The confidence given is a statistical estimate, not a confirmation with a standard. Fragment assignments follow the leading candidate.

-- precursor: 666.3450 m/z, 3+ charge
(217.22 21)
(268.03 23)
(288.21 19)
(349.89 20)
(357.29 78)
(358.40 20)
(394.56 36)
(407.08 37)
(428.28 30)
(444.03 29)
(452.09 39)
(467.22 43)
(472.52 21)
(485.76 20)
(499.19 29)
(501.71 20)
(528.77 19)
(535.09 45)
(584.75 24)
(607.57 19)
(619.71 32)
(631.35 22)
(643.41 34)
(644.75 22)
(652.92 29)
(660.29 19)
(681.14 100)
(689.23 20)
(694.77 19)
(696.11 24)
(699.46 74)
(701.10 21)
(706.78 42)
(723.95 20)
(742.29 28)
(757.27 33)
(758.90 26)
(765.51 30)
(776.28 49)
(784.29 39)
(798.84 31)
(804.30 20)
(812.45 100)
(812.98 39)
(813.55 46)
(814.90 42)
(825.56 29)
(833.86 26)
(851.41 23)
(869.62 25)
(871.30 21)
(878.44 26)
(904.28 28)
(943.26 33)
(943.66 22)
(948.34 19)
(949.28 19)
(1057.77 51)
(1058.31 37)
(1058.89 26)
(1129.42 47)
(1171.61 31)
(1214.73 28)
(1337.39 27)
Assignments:
- y4, 357.29
- y5 +A, 428.28
- y11, 784.29
- b6, 699.46
- b7 +I, 812.45
- b7^2+, 407.08
- b8 +M, 943.66
- b8^2+, 472.52
- b9 +N, 1057.77
- b11^2+ +VG, 607.57
- b16^2+, 757.27
- b19^2+ +GAP, 869.62
- y6-18, 467.22
- y4 M+1, 358.40
Call: RNVTDLIMNVGAGGGGGAPVAA
ID confidence: 90%
PTMs: none
Monoisotopic mass: 1996.0160 Da
Precursor mass error: -1.4 ppm
Matched intensity: 29%
Bond coverage: 9 of 21
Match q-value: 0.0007
Precursor neutral mass: 1996.013 Da
Peptide ends: one end was not made by the enzyme
Residues the ladder does not order: R1-L6, V10-G11, A12-G16, V20-A22

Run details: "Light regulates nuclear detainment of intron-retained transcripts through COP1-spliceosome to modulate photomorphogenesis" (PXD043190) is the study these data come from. Derived from Arabidopsis thaliana. Sample conditions: genotype: DCS6 overexpression (YFP tag); treatment: immunoprecipitation bait DCS6 (YFP tag). Proteins were subjected to digestion with trypsin. For these measurements the instrument was Orbitrap Fusion and fragmentation was done by HCD. Fragment masses are of low resolution, good to about 0.5 m/z.